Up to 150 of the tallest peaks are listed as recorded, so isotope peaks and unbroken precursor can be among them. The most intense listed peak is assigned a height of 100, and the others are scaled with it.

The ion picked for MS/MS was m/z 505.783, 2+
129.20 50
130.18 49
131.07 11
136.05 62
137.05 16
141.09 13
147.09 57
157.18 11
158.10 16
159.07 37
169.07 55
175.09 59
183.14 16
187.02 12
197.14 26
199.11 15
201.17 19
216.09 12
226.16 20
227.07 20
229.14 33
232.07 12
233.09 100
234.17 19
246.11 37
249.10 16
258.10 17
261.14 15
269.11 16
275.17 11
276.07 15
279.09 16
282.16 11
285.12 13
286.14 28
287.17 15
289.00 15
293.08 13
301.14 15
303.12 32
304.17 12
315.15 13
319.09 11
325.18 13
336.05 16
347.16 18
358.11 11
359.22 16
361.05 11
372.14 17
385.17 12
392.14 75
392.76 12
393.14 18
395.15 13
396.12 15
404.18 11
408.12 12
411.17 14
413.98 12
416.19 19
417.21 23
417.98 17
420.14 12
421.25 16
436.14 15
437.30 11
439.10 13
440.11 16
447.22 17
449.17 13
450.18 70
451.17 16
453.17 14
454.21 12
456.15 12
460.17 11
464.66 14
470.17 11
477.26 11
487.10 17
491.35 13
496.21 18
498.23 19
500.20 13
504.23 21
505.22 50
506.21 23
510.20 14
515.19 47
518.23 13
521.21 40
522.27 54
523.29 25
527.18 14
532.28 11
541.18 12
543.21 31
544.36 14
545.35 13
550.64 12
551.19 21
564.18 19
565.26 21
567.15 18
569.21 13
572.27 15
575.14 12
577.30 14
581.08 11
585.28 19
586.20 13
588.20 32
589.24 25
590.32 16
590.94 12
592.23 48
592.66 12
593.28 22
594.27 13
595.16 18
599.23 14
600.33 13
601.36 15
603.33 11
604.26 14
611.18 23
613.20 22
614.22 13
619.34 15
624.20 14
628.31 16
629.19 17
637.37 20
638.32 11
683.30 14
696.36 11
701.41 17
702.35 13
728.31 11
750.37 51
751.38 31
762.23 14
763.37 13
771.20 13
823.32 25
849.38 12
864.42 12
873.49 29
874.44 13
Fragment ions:
y1 +K: 147.09
y2 +V: 246.11
y3 +L: 359.22
y4 +Y: 522.27
y5 +D: 637.37
y6 +L: 750.37
b2 +M[Oxidation]I: 261.14
b7: 864.42
a2: 233.09
immonium Y: 136.05
y4 iso1: 523.29
y5 iso1: 638.32
y6 iso1: 751.38
Best hit: M[Oxidation]ILDYLVK
Confidence in the match: 99%
Also possible: n/a
Chemical formula: C47H79N9O13S; Theoretical neutral mass: 1009.5518 Da; Matched intensity: 16%; Backbone bonds with an ion: 6 of 7; Protein: Uncharacterized protein (Tery_3152, Q10ZP2); Position in protein: 1-8; Species: Trichodesmium erythraeum; Measured neutral mass: 1009.551 Da; Residues the ladder does not order: M1-I2

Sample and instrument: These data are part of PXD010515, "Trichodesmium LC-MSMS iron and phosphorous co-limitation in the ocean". Sample origin: Trichodesmium erythraeum IMS101. Proteins were subjected to digestion with trypsin. Instrument of acquisition: Orbitrap Fusion. Low-resolution MS/MS; allow 0.5 m/z on fragment masses.